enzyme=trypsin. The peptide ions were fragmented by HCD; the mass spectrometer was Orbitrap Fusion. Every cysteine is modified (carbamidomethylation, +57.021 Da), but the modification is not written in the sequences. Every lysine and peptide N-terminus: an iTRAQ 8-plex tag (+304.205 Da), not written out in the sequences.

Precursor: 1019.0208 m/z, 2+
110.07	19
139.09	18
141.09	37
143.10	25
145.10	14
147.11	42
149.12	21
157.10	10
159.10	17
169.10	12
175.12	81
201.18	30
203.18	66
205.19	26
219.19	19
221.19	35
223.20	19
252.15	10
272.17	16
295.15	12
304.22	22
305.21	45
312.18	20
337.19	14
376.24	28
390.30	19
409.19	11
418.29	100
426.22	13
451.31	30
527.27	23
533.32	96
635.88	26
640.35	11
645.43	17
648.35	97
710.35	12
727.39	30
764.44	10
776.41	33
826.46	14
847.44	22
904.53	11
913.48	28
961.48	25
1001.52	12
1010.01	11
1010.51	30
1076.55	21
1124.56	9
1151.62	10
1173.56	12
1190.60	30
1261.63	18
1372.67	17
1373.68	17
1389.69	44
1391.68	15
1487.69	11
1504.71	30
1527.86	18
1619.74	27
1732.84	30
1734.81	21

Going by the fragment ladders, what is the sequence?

The uncharged mass of the precursor at m/z 1019.0208 (2+) is 2036.027 Da.

Reading from the C-terminal end, the y series starts at water plus a proton (19.018):
y1 175.12: +156.10 = R
y2 312.18: +137.06 = H
y3 426.22: +114.04 = N
y4 527.27: +101.05 = T
y5 640.35: +113.08 = L/I
y6 727.39: +87.04 = S
y7 826.46: +99.07 = V
y8 913.48: +87.02 = S
y9 1076.55: +163.07 = Y
y10 1190.60: +114.05 = N
y11 1261.63: +71.03 = A
y12 1389.69: +128.06 = Q
y13 1504.71: +115.02 = D
y14 1619.74: +115.03 = D
Step from the last y ion to MH+: 417.29 = L/I with the terminal +304.21

The b ladder begins at 1.007 (a proton) and is read from the N-terminus:
b1 418.29: +417.28 = L/I with the terminal +304.21
b2 533.32: +115.03 = D
b3 648.35: +115.03 = D
b4 776.41: +128.06 = Q
b5 847.44: +71.03 = A
b6 961.48: +114.04 = N
b7 1124.56: +163.08 = Y

The assignment is LDDQANYSVSLTNHR, and calculation gives its mass as 2036.023 Da. The ladders do not distinguish L from I.

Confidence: 99%
Marked peaks: 175.12 [y1], 312.18 [y2], 426.22 [y3], 527.27 [y4], 640.35 [y5], 727.39 [y6], 826.46 [y7], 913.48 [y8], 1076.55 [y9], 1190.60 [y10], 1261.63 [y11], 1389.69 [y12], 1504.71 [y13], 1619.74 [y14], 418.29 [b1], 533.32 [b2], 648.35 [b3], 776.41 [b4], 847.44 [b5], 961.48 [b6], 1124.56 [b7], 295.15 [y2-NH3], 409.19 [y3-NH3], 710.35 [y6-NH3], 1173.56 [y10-NH3], 1372.67 [y12-NH3], 1487.69 [y13-NH3], 390.30 [a1], 1010.01 [precursor-H2O++], 1010.51 [precursor-NH3++], 110.07 [immonium H], 1373.68 [y12-NH3 isotope]